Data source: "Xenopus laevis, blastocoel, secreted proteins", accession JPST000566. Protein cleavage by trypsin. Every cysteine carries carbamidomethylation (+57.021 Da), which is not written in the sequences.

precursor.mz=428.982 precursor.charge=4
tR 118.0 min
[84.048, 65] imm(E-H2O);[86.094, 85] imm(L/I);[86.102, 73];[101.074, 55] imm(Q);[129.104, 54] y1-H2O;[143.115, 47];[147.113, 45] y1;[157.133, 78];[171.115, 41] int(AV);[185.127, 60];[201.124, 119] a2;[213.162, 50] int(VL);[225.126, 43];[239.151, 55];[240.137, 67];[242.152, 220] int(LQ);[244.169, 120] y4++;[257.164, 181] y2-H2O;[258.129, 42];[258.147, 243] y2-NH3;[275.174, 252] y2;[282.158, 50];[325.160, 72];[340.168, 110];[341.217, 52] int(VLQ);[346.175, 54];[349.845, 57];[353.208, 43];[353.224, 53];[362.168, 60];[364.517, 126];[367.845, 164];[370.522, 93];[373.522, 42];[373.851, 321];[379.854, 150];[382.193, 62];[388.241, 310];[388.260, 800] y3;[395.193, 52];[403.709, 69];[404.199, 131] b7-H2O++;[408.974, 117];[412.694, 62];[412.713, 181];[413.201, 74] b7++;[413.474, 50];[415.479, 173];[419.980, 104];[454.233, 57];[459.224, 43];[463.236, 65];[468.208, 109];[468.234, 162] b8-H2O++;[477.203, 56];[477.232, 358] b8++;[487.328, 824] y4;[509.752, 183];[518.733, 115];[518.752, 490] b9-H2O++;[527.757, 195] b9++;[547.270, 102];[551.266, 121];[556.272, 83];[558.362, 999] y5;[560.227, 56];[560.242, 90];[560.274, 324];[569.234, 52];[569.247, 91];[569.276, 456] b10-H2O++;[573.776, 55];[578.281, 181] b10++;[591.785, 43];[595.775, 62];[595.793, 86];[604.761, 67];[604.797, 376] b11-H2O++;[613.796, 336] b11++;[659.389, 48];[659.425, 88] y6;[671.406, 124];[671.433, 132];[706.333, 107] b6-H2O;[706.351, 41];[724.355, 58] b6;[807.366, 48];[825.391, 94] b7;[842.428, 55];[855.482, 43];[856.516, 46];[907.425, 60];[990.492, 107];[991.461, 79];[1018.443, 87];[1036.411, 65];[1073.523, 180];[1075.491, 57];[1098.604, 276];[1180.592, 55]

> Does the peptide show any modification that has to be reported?
Modifications to report: none.

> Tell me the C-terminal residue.
It is lysine (K).

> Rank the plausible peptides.
EVSRHDTQTTAVLQK [confident]